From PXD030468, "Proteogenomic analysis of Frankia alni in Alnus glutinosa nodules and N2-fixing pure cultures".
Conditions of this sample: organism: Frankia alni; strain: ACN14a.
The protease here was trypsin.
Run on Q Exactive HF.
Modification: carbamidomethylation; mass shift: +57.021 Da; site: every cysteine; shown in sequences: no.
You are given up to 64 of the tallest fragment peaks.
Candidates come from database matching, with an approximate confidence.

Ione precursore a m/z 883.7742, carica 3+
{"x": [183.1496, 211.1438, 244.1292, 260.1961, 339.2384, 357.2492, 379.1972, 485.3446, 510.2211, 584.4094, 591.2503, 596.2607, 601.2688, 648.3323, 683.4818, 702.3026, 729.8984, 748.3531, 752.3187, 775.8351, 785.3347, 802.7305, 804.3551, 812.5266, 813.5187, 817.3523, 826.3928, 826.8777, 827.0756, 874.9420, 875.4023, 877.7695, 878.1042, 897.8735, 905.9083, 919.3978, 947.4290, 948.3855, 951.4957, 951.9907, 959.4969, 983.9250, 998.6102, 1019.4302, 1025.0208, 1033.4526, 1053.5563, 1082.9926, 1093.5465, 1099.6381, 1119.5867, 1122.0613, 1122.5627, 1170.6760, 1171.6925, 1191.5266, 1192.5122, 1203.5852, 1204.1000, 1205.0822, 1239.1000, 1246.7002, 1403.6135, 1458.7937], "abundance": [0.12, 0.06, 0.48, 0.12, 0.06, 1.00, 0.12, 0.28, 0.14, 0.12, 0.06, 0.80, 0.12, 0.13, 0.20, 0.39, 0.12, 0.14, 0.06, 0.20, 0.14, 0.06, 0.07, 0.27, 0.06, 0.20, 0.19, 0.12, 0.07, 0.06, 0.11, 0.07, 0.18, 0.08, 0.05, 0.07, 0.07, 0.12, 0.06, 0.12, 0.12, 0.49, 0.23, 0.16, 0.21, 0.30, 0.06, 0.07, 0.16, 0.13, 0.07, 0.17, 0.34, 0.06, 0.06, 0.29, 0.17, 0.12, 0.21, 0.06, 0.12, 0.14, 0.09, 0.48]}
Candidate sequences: {"TAAYGHFGRDDPDFTWEVVKPLK": 0.99}
Calculated mass: 2648.3023 Da
Intensity explained: 77%
Bond coverage: 16 of 22
Order taken from the database: T1-A2, G8-D11, P12-D13, L22-K23
Fragment matches: y3 (357.25) | b11(2+) (596.26) | b17(2+) (983.93) | y12 (1458.79) | b3 (244.13) | b13(2+) (702.30) | y19(2+) 13C (1122.56) | b18(2+) (1033.45) | b11 (1191.53) | y4 (485.34) | y7 (812.53) | y8 (998.61) | y17(2+) (1025.02) | y6 (683.48) | b14(2+) (775.84) | b15-H2O(2+) (817.35) | prec-NH3(3+) (878.10) | y19(2+) (1122.06) | y18(2+) (1093.55) | b7 (748.35) | y10 (1246.70) | y9 (1099.64) | y20(2+) (1203.59) | y21(2+) (1239.10) | y12(2+) (729.90) | internal-PL-CO (183.15) | y2 (260.20) | b6 (601.27) | y16(2+) 13C (951.99) | y5 (584.41) | b13 (1403.61) | b19(2+) (1082.99) | prec-H2O(3+) (877.77) | b16(2+) (919.40) | y3-H2O (339.24) | internal-PL (211.14) | y20(3+) (802.73) | y16(2+) (951.50)